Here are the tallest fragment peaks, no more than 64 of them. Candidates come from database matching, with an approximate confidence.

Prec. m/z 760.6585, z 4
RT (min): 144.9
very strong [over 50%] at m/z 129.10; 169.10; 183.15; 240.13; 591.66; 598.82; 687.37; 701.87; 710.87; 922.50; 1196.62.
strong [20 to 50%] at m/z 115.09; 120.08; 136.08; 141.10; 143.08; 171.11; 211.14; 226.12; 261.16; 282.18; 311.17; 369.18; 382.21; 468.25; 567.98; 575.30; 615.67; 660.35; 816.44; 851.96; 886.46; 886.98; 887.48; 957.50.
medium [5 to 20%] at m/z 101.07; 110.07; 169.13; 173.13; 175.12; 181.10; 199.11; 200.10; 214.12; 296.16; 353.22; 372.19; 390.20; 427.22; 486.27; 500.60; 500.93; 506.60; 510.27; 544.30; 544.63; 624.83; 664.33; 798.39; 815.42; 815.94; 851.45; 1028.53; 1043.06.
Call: KNDKPPTPVGDVATPIAAAPAAAAQPTVENK
Match probability: 99%
Modifications: none
Mass error: +0.4 ppm
Matched intensity: 90%
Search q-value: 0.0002
Source protein: Bm7903 (Bm7903, A0A4E9FTR6)
Taxon: Brugia malayi
Residues the ladder does not order: K1-K4, P5-D11, P20-A21, P26-V28, N30-K31
Ion assignments: 101.07 (Q immonium); 115.09 (int. AA-CO); 129.10 (y1-H2O); 141.10 (int. AP-CO); 143.08 (int. AA); 169.10 (int. AP); 171.11 (int. VA); 181.10 (int. PT-H2O); 183.15 (int. PI-CO); 199.11 (int. PT); 200.10 (int. AQ); 211.14 (int. PI); 214.12 (int. AAA); 226.12 (b2-NH3); 240.13 (int. AAP); 261.16 (y2); 282.18 (int. PIA); 296.16 (int. PPT); 311.17 (int. AAAP); 353.22 (int. PIAA); 369.18 (int. PVGD); 372.19 (y3-H2O); 382.21 (b7-H2O++); 390.20 (y3); 427.22 (int. PTVE); 468.25 (int. PVGDV); 486.27 (b4); 506.60 (b15+++); 510.27 (int. PAAAAQ); 544.30 (b16+++); 544.63 (b16+++ 13C); 567.98 (b17+++); 575.30 (b11++); 591.66 (b18+++); 598.82 (y12++); 624.83 (b12++); 660.35 (b13++); 687.37 (y6); 701.87 (b14-H2O++); 710.87 (b14++); 798.39 (y7-NH3); 815.42 (y7); 815.94 (b16++); 816.44 (b16++ 13C); 851.45 (b17++); 851.96 (y18-H2O++); 886.46 (y8); 886.98 (b18++); 887.48 (y19-H2O++); 922.50 (b19++); 957.50 (y9); 1028.53 (y10); 1196.62 (y12)

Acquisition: The sample was obtained from Brugia malayi. Sample details: material: whole worms; time: adult male; treatment: PNGase F deglycosylation in 18O water; extract: total tryptic peptides (no enrichment). Protein cleavage by trypsin. The instrument was Q Exactive.